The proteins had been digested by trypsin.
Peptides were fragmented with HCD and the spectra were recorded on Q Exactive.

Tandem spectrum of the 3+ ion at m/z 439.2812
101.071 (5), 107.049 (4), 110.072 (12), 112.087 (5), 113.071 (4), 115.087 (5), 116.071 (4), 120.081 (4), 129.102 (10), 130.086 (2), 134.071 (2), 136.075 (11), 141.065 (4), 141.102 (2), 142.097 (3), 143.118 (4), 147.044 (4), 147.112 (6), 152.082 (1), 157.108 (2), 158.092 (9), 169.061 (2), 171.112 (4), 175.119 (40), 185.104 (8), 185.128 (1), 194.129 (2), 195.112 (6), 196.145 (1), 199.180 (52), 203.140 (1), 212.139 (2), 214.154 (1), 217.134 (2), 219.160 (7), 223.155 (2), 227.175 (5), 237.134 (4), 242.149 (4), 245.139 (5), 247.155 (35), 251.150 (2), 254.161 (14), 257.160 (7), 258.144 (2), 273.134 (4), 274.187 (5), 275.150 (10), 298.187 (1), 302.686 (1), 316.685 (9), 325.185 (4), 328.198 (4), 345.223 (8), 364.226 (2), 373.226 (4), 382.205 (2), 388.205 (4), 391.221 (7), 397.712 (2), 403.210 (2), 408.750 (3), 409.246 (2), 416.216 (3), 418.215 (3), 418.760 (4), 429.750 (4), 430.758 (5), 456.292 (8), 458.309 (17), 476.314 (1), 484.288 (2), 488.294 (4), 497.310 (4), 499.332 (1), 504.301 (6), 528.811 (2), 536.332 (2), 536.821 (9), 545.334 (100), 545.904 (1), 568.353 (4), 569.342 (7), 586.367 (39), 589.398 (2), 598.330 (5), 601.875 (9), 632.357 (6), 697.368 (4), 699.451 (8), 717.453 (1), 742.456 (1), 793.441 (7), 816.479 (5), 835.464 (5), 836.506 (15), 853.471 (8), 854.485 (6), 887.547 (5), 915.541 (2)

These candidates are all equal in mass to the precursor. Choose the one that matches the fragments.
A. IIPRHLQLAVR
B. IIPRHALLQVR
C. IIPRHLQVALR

Answer: A
Compare the matched b and y ions: 11 for A, 8 for B and 9 for C.

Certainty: 99%
Fragment matches:
101.07  immonium Q
110.07  immonium H
112.09  immonium R-17
143.12  internal AV-28
157.11  y1-18
158.09  y1-17
171.11  internal AV
175.12  y1
185.13  internal LA
199.18  a2
214.15  internal LQ-28
223.16  internal HL-28
227.18  b2
242.15  internal LQ
251.15  internal HL
254.16  internal PR
257.16  y2-17
274.19  y2
328.20  y3-17
345.22  y3
391.22  internal PRH
418.76  y7^2+
458.31  y4
488.29  y8-17^2+
504.30  internal IPRH
536.82  y9-17^2+
545.33  y9^2+
569.34  y5-17
586.37  y5
601.88  y10^2+
632.36  internal PRHLQ
699.45  y6
836.51  y7